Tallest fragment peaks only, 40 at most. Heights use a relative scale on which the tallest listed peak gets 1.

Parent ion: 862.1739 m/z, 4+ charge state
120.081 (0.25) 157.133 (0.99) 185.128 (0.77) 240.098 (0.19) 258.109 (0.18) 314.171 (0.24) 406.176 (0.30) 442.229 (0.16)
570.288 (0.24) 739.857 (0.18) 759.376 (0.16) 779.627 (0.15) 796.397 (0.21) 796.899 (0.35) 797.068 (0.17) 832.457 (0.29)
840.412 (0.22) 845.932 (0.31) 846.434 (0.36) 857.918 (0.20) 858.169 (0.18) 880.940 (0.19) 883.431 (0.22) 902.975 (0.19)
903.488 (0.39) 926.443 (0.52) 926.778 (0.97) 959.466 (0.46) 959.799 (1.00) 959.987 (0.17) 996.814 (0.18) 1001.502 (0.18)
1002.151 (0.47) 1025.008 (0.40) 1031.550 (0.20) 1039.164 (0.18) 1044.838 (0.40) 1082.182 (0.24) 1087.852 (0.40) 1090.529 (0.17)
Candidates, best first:
  ALEQQVEEMRTQLEELEDELQATEDAKLR as its M+1 isotope - 65%
  ALEQQVEEMRTQ(deam)LEELEDELQATEDAKLR - 25%
The 1 Da shift has two readings: isotope or deamidation.
Source protein: Myosin-10 (MYH10, P35580) | Residues: 1536-1564 | Precursor neutral mass: 3444.666 Da (M+1 peak)
Fragment ions under the best match:
y7 832.457
y8 903.488
y9 1031.550
y13++ 759.376
y17++ 1001.502
b2 185.128
b3 314.171
b4 442.229
b5 570.288
a2 157.133

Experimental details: Sample from Homo sapiens. Protein digestion was performed with trypsin. Which fragmentation method? HCD.